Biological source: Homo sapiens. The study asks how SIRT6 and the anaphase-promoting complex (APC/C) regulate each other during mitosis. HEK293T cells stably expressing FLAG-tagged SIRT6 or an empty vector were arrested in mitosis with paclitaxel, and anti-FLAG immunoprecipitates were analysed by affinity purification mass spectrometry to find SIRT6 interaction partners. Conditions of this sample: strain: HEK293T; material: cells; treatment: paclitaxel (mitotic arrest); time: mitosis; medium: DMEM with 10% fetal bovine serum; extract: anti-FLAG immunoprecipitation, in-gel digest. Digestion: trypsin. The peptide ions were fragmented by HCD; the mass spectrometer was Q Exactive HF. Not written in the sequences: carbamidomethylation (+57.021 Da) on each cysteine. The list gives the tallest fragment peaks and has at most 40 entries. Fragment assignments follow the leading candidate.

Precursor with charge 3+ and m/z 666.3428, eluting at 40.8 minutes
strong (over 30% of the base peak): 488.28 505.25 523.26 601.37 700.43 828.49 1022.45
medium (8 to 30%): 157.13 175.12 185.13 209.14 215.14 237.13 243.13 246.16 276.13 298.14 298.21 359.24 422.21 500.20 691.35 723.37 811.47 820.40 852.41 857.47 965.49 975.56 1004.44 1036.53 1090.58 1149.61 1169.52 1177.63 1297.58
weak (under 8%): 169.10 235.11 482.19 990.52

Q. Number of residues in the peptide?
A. Number of residues: 18.

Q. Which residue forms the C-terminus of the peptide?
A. Arginine (R)

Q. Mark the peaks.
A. {"y1": 175.12, "y2": 246.16, "y3": 359.24, "y4": 488.28, "y5": 601.37, "y6": 700.43, "y7": 828.49, "y8": 975.56, "y9": 1090.58, "y10": 1177.63, "b2": 237.13, "b4": 422.21, "b5": 523.26, "b7": 691.35, "b8": 820.40, "b10": 1022.45, "b11": 1169.52, "b12": 1297.58, "y7-17": 811.47, "b5-18": 505.25, "b10-18": 1004.44, "a2": 209.14, "IA-28 internal": 157.13, "PA internal": 169.10, "IA internal": 185.13, "LE-28 internal": 215.14, "LE internal": 243.13, "FQ internal": 276.13, "PAE internal": 298.14, "PAESD internal": 500.20}

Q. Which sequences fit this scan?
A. HVGQTPAESDFQVLEIAR
Estimated confidence: confident, 99%

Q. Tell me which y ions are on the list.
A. y1, y2, y3, y4, y5, y6, y7, y8, y9 and y10.

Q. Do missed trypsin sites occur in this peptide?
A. No missed cleavages.